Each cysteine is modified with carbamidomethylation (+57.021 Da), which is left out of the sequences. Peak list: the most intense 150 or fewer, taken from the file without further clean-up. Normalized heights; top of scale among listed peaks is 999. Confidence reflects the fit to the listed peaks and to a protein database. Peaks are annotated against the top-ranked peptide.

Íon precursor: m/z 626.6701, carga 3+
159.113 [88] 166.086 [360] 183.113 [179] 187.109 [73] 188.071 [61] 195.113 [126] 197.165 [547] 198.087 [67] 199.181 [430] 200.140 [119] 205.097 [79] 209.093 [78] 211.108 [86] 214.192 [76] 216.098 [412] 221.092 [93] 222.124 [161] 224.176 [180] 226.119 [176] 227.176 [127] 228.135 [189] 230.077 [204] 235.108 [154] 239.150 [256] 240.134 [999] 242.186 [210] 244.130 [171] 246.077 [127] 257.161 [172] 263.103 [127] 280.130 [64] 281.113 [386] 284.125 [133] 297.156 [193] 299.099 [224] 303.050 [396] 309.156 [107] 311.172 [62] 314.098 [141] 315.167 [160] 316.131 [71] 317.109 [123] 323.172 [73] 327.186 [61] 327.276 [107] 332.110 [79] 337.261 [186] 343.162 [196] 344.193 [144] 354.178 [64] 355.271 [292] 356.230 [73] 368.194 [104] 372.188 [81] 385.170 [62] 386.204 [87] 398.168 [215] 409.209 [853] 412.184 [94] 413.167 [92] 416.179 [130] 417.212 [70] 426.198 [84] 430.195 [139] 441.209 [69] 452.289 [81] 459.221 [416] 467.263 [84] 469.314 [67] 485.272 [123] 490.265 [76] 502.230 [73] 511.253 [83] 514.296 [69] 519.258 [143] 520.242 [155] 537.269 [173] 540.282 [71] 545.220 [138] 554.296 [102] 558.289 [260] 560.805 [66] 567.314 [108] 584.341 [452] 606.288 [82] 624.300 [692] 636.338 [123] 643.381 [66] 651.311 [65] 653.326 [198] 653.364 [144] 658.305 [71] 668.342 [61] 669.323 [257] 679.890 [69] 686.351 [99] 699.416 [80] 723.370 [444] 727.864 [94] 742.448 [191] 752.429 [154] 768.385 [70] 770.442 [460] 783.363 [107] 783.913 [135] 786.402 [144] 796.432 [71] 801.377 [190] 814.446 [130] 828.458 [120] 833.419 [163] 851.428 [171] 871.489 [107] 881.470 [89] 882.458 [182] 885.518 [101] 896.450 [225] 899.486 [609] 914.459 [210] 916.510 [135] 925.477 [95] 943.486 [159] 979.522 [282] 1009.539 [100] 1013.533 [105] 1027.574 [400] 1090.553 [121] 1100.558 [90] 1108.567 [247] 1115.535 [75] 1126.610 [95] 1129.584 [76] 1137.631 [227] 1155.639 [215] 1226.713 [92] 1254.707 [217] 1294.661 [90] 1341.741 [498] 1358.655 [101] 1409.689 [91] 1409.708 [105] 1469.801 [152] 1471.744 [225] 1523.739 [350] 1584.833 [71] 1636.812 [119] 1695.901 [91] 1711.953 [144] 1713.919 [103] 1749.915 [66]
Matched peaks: 409.209 is y(3) | 624.300 is y(5) | 899.486 is b(8) | 1341.741 is b(12) | 770.442 is b(7) | 584.341 is b(5) | 723.370 is y(6) | 199.181 is internal LI-CO | 459.221 is internal SQKD | 216.098 is internal SQ | 1027.574 is b(9) | 281.113 is y(2) | 166.086 is y(1) | 1523.739 is y(13) | 355.271 is b(3) | 979.522 is y(8) | 1108.567 is y(9) | 1137.631 is b(10)-H2O | 299.099 is internal NDS-H2O | 1254.707 is b(11) | 1155.639 is b(10) | 242.186 is b(2) | 230.077 is internal ND | 343.162 is internal IND | 297.156 is internal QVS-H2O | 742.448 is a(7) | 228.135 is internal IN | 337.261 is b(3)-H2O | 882.458 is b(8)-NH3 | 224.176 is b(2)-H2O | 537.269 is y(4) | 257.161 is internal KQ | 244.130 is internal KD | 851.428 is y(7) | 833.419 is y(7)-H2O | 315.167 is internal QVS | 520.242 is y(4)-NH3 | 752.429 is b(7)-H2O | 1469.801 is b(13) | 344.193 is internal SQK | 653.364 is b(6)-H2O | 519.258 is y(4)-H2O | 430.195 is internal INDS | 416.179 is internal NDSV | 263.103 is y(2)-H2O | 227.176 is internal LI | 485.272 is internal VEKQ | 317.109 is internal NDS | 1090.553 is y(9)-H2O | 200.140 is internal IN-CO | 1636.812 is y(14) | 567.314 is b(5)-NH3 | 327.276 is a(3) | 871.489 is a(8) | 368.194 is internal EKQ-H2O | 1226.713 is a(11) | 1409.689 is y(12) | 1695.901 is b(15)-NH3 | 1294.661 is y(11) | 881.470 is b(8)-H2O | 159.113 is internal SV-CO | 386.204 is internal EKQ | 606.288 is y(5)-H2O | 372.188 is internal QKD | 452.289 is b(4)-NH3 | 214.192 is a(2) | 490.265 is y(8)++ | 356.230 is internal KQV | 187.109 is internal SV | 417.212 is y(7)-H2O++ | 514.296 is b(9)++ | 469.314 is b(4) | 198.087 is internal SQ-H2O | 1749.915 is y(15) | 327.186 is b(6)-H2O++
Ranked matches: {"KLINDSVEKQVSQKDF": 0.99}
Modified residues: none
Molecular formula: C82H136N22O28
Calculated monoisotopic mass: 1876.9894 Da
Mass error: -0.5 ppm
Intensity explained: 60%
Backbone bonds with an ion: 14 of 15
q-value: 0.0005
Protein: ATP synthase F(0) complex subunit B1, mitochondrial (asb-1, Q20053)
Organism: Caenorhabditis elegans
Measured neutral mass: 1876.988 Da

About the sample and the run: Taxonomy: Caenorhabditis elegans. Conditions of this sample: strain: syp-4::ha(ie29); gfp::cosa-1(meIs8); genotype: HA-tagged SYP-4, GFP-tagged COSA-1; material: meiotic nuclei from germline; time: young adult (48 hours after L1); medium: peptone-enriched nematode growth medium with E. coli OP50; treatment: bait: anti-HA antibody (SYP-4::HA); extract: anti-HA immunoprecipitation, in-gel digestion. Cleaved with chymotrypsin.